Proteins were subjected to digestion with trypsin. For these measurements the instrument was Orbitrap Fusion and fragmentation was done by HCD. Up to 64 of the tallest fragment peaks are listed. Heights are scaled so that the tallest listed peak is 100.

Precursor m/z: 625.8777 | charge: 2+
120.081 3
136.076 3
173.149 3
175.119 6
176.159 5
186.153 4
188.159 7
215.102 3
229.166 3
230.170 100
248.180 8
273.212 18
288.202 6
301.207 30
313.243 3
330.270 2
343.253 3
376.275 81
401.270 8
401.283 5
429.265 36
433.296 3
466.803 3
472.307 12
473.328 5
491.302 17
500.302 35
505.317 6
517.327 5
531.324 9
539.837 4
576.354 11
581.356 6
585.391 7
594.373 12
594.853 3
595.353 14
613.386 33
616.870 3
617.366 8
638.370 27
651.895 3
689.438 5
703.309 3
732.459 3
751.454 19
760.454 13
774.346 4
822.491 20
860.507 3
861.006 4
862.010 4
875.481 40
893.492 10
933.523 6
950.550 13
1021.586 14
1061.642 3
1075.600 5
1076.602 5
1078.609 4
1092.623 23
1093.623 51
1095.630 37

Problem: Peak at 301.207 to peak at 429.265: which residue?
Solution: A residue mass of 128.059, that of glutamine (Q), matches the observed gap of 128.058.

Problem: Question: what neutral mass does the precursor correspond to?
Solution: It is 1249.741 Da, since (m/z − 1.00728) × 2 gives that value.

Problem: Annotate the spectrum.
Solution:
376.28  y1 +K(+229.16)
491.30  y2 +D
638.37  y3 +F
751.45  y4 +L
822.49  y5 +A
950.55  y6 +Q
301.21  b1 +(+229.16)-A
429.27  b2 +Q
500.30  b3 +A
613.39  b4 +L
760.45  b5 +F
875.48  b6 +D
933.52  y6-NH3
273.21  a1
401.27  a2
472.31  a3
585.39  a4
732.46  a5
616.87  precursor-H2O 2+
617.37  precursor-NH3 2+
120.08  immonium F
230.17  whole tag

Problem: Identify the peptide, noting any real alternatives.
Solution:
1. (+229.16)-AQALFDK(+229.16) (confident, 99%)